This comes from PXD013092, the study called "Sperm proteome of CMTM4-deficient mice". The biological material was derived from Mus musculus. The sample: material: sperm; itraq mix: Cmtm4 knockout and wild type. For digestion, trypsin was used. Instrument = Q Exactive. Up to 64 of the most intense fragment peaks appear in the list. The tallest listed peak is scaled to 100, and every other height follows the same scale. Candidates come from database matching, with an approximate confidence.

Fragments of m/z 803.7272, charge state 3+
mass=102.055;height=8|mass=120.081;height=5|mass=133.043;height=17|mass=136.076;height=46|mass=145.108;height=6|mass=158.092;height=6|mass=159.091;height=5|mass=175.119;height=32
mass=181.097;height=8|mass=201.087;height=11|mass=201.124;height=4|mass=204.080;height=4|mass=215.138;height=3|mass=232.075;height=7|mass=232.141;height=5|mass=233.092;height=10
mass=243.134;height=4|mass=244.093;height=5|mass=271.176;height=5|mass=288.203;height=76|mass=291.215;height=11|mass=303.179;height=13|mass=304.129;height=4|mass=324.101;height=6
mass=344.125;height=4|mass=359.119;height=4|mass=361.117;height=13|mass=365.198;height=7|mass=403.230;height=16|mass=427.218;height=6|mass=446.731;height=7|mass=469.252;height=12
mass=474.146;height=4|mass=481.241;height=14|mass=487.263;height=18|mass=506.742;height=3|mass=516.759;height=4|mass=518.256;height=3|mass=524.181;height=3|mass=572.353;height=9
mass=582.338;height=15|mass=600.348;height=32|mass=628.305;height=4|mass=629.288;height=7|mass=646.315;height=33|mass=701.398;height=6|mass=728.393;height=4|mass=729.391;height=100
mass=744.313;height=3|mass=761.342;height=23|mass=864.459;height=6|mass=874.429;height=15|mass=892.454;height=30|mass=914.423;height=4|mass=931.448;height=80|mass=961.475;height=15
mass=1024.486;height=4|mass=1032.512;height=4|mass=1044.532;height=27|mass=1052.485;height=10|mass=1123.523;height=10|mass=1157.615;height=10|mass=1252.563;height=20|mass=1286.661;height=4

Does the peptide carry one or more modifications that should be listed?
Yes, the peptide is modified: an iTRAQ 4-plex tag on the N-terminus and carbamidomethylation on C8.

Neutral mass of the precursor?
2408.160 Da [(m/z − 1.00728) × 3].

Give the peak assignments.
729.391  b6
931.448  y8
288.203  y2
136.076  Y immonium
646.315  y5
600.348  b5
175.119  y1
892.454  b7
1044.532  y9
761.342  y6
1252.563  b10
487.263  b4
133.043  C(cam) immonium
403.230  y3
874.429  y7
582.338  b5-H2O
303.179  b2
361.117  int(C[Carbamidomethyl]AE)
469.252  b4-H2O
201.087  int(AE)
1052.485  b8
1157.615  y10
1123.523  b9
572.353  a5
102.055  E immonium
232.075  int(C[Carbamidomethyl]A)
629.288  y5-NH3
145.108  whole tag
701.398  a6
324.101  int(YC[Carbamidomethyl])
158.092  y1-NH3
864.459  a7
427.218  int(PSLE)
232.141  b1
271.176  y2-NH3
244.093  int(DQ)
359.119  int(DQD)
474.146  int(DQDD)
914.423  y8-NH3
204.080  int(C[Carbamidomethyl]A-CO)
201.124  int(SL)
628.305  y5-H2O
243.134  int(LE)
1286.661  y11
1024.486  a8
524.181  int(EYC[Carbamidomethyl]A)
215.138  int(LE-CO)
518.256  y4
744.313  y6-NH3

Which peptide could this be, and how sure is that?
[iTRAQ4plex]-SAPSLEYC[Carbamidomethyl]AELLGLDQDDLR (confident)

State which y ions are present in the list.
y1, y2, y3, y4, y5, y6, y7, y8, y9, y10 and y11.